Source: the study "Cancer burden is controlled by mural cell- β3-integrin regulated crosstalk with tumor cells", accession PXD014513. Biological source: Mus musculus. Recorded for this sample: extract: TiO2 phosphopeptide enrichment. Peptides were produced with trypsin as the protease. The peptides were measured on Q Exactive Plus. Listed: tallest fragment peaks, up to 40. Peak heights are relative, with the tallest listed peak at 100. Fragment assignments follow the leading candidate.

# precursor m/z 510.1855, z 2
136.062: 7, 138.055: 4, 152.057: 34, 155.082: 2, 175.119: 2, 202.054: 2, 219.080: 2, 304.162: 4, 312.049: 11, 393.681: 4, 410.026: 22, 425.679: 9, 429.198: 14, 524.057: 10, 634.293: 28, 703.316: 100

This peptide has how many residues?
Residue count: 8.

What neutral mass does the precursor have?
Multiplying (m/z − 1.00728) by 2 gives a neutral mass of 1018.356 Da.

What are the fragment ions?
b2-CH4SO	155.082
y1	175.119
b2	219.080
y2	304.162
y7-H3PO4++	425.679
y5	634.293
y6-H3PO4	703.316

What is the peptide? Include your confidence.
AM(ox)S(ph)GSWER, 98%